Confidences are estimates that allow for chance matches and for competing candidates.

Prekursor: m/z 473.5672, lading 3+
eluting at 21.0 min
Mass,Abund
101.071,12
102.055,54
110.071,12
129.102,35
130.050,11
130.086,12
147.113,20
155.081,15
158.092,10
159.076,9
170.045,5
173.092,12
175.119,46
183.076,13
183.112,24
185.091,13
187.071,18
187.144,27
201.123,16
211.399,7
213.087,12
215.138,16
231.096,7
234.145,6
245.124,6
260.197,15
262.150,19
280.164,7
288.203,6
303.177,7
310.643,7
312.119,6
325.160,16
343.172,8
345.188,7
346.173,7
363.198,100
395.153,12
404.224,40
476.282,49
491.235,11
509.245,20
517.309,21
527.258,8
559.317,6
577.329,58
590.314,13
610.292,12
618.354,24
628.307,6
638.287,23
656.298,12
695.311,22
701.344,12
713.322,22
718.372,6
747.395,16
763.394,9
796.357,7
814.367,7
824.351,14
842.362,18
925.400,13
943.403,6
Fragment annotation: a1 102.055; y1-NH3 158.092; a2 159.076; y1 175.119; internal-PS 185.091; b2 187.071; internal-TL-CO 187.144; internal-ET-H2O 213.087; internal-TL 215.138; internal-ET 231.096; y2-NH3 245.124; y2 262.150; y5-H2O++ 280.164; b3-H2O 325.160; b3 343.172; y3-H2O 345.188; y3-NH3 346.173; y3 363.198; y4 476.282; b5-H2O 509.245; b5 527.258; y5-H2O 559.317; y5 577.329; a6 628.307; b6-H2O 638.287; b6 656.298; b7-H2O 695.311; b7 713.322; y7 763.394; a8 814.367; b8-H2O 824.351; b8 842.362; b9-H2O 925.400; b9 943.403
Possible peptides: {"EGRPSEGETLTSR": 0.99}
Chemical formula: C56H95N19O24 | Calculated monoisotopic mass: 1417.6797 Da | Precursor error: +0.0 ppm | Explained intensity: 62% | Cleavages seen: 10 of 12 | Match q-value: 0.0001 | Observed mass: 1417.680 Da

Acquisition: The peptides come from proteins digested with trypsin. Which instrument? Q Exactive HF.